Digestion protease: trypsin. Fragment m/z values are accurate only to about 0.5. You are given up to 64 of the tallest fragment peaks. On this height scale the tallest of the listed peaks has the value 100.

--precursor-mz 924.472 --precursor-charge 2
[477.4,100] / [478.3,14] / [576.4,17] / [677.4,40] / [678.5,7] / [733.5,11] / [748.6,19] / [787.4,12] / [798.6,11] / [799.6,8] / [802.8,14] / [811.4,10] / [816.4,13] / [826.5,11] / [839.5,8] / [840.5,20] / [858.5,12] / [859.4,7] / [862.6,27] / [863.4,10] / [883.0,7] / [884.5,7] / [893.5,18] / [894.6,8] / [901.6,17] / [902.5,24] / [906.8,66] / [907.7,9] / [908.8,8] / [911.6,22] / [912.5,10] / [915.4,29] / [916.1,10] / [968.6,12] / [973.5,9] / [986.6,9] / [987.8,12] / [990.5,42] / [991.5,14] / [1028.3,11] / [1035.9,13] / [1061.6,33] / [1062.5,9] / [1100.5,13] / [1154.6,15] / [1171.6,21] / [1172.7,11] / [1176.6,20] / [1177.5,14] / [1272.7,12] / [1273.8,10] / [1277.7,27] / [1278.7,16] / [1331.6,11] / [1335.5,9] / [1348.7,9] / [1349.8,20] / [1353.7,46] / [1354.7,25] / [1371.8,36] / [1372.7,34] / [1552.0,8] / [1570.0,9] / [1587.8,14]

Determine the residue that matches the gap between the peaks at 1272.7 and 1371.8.
Delta = 99.1; match: valine (V) (residue mass 99.1).

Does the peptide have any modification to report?
Negative.

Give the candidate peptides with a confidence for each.
IITATATDAAGNATVSENK
Conf.: secure
Alternatives: -

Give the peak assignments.
477.4 y4
478.3 y4 13C
576.4 y5
677.4 y6
678.5 y6 13C
748.6 y7
840.5 b9-H2O
858.5 b9
859.4 b9 13C
862.6 y8
863.4 y8 13C
901.6 y9-H2O or a10
902.5 y9-NH3
911.6 b10-H2O
912.5 b10-H2O 13C
915.4 precursor-H2O^2
968.6 b11-H2O
986.6 b11
990.5 y10
991.5 y10 13C
1061.6 y11
1062.5 y11 13C
1100.5 b12
1154.6 b13-NH3
1171.6 b13
1172.7 b13 13C
1176.6 y12
1177.5 y12 13C
1272.7 b14
1273.8 b14 13C
1277.7 y13
1278.7 y13 13C
1348.7 y14
1353.7 b15-H2O
1371.8 b15
1372.7 b15 13C
1587.8 b17

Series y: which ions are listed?
y4, y5, y6, y7, y8, y10, y11, y12, y13 and y14.

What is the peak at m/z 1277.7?
Ion y13 is the peak at m/z 1277.7: the last 13 residues (TDAAGNATVSENK), charge 1+.